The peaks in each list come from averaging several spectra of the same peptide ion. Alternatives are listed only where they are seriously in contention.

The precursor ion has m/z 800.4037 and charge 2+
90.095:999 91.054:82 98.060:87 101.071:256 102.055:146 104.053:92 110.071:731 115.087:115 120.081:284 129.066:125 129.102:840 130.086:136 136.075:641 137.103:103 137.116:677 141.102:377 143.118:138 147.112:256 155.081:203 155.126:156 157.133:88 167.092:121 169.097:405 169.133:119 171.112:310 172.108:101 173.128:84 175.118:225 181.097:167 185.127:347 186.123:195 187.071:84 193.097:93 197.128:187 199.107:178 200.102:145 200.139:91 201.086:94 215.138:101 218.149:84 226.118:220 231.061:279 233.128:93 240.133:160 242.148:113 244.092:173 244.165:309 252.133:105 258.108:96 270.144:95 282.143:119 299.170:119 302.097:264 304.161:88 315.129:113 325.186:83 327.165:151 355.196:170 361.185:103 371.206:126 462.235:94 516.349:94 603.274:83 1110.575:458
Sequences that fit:
1. TPAGYPSGSLGPTTAGR[Label:13C(6)15N(4)] - 90%
Mods: a heavy SILAC label on R17 | Elemental formula: C62[13C]6H108N16[15N]4O24 | Bonds covered: 6 of 16 | Protein: Fumarate hydratase class I, anaerobic (fumB, P14407) | Residues: 427-443
Peak labels:
136.08 → Imm-Y
1110.58 → y12
185.13 → y1
171.11 → a2
199.11 → b2
181.10 → b2-18
327.17 → b4
299.17 → a4
242.15 → y2
252.13 → b3-18
270.14 → b3

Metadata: Material from Escherichia coli was analysed. Fragmentation: HCD.